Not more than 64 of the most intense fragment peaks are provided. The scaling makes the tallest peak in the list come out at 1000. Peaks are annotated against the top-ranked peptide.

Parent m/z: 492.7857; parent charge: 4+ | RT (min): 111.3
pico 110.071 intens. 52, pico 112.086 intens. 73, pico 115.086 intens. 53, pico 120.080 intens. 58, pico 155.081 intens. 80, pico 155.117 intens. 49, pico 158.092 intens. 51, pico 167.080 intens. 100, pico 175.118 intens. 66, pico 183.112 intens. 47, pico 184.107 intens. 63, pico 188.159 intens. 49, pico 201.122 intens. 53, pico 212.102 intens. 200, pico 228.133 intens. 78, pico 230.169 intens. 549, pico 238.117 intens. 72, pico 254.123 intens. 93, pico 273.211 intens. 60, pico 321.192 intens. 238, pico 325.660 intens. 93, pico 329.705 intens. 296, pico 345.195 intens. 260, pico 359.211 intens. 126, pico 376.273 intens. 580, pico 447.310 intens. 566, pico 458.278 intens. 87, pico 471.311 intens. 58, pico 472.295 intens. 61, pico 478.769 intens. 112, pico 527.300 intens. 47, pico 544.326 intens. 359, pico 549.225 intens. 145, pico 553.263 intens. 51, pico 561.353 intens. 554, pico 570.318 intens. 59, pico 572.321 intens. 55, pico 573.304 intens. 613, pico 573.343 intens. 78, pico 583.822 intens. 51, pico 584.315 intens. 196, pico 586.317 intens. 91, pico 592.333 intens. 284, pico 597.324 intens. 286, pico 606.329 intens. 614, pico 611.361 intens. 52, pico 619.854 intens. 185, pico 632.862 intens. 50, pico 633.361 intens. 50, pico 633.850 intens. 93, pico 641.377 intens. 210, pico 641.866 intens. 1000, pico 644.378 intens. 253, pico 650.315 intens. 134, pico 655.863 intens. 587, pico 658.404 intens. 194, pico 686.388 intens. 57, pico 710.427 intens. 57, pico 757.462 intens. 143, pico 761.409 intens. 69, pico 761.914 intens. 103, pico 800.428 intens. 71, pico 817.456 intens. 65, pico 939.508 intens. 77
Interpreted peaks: 112.086: immonium R-NH3 | 155.081: int(PG) | 183.112: int(TV-H2O) | 184.107: int(PN-CO) | 201.122: int(TV) | 212.102: int(PN) | 228.133: int(IN) | 230.169: intact tag | 321.192: y4-NH3^2 | 329.705: y4^2 | 345.195: b1 | 376.273: y1 | 447.310: y2 | 458.278: b2 | 478.769: b6^2 | 527.300: b7^2 | 544.326: y3-NH3 | 561.353: y3 | 573.304: b3 | 597.324: b9-H2O^2 | 606.329: b9^2 | 632.862: y10-H2O^2 | 633.361: y10-NH3^2 | 641.377: y4-NH3 | 641.866: y10^2 | 655.863: b10^2 | 658.404: y4 | 686.388: b4 | 761.409: b12^2 | 761.914: b12^2 M+1 | 800.428: b5 | 939.508: b6-NH3
Sequence: (tmt)-DLDINRPGTVPNAK(tmt)
Match probability: 99%
Other contenders: nothing close
Molecular formula: C80[13C]8H148N22[15N]2O26; Calculated mass: 1967.1206 Da; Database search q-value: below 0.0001; Residues whose order the peaks leave open: G8-T9

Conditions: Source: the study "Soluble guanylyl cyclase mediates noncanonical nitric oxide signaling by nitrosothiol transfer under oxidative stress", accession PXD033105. The study covers Mus musculus and Rattus norvegicus. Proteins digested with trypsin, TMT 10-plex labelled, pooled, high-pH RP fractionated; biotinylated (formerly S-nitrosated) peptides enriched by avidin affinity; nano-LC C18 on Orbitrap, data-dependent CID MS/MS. For digestion, trypsin was used. These spectra were measured on Q Exactive HF.